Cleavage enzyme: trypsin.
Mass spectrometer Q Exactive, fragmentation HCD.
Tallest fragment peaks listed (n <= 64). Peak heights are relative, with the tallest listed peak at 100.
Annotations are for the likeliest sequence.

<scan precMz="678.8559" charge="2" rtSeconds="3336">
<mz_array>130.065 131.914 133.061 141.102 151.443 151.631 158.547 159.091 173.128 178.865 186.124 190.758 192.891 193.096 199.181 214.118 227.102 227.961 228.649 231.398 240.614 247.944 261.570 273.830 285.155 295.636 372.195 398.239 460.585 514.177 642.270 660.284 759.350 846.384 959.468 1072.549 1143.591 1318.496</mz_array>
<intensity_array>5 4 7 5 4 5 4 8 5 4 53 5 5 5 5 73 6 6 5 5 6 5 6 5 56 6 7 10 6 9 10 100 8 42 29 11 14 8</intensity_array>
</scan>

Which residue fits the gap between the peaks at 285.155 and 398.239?
The gap amounts to 113.084; the matching residue is leucine or isoleucine (L/I) at residue mass 113.084.

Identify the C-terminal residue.
Lysine, written K.

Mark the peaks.
y(6) 660.284
y(7) +V 759.350
y(8) +S 846.384
y(9) +I 959.468
y(10) +L 1072.549
y(11) +A 1143.591
b(2) +NV 214.118
b(3) +A 285.155
b(4) +L 398.239
y(6)-H2O 642.270
a(2) 186.124
internal PE 227.102
internal PEGDD 514.177

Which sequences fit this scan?
NVALISVPEGDDK
Probability: 0.99
Lower-ranked matches: nothing close

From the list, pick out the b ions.
b2, b3 and b4.

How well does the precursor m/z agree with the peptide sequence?
Calculated m/z 678.8539 implies an error of +2.9 ppm.

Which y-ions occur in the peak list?
y6, y7, y8, y9, y10 and y11.

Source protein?
Hydrogenase maturation factor HypB (THSYN_28715, A0A2K8UG41), residues 164 to 176.